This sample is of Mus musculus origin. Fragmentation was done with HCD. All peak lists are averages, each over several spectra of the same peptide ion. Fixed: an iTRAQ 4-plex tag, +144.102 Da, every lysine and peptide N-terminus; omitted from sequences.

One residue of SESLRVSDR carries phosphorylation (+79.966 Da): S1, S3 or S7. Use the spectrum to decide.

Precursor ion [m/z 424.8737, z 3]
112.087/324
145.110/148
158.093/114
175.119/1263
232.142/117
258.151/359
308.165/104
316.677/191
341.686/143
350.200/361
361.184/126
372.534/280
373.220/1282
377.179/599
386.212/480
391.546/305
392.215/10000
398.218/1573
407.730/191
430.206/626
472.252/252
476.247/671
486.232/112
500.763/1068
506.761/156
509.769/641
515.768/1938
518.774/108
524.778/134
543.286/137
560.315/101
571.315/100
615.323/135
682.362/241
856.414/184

Fits S3, not S1: b1 at 232.142 and b2 at 361.184. Checked against y6²⁺ at 373.220, y3 at 377.179 and y4 at 476.247: S3 fits, no fit for S7. It is on S3, making the peptide SES[+79.9663]LRVSDR.

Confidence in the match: secure
Ions assigned: imm R-NH3 at 112.087; whole tag at 145.110; y1-NH3 at 158.093; y1 at 175.119; b1 at 232.142; y5-NH3²⁺ at 308.165; y5²⁺ at 316.677; b5-H3PO4²⁺ at 350.200; b2 at 361.184; y6²⁺ at 373.220; y3 at 377.179; precursor-H3PO4³⁺ at 392.215; y7-H3PO4²⁺ at 407.730; b3-H3PO4 at 430.206; y8-H3PO4²⁺ at 472.252; y4 at 476.247; b8-H3PO4²⁺ at 500.763; b4-H3PO4 at 543.286; y5-NH3 at 615.323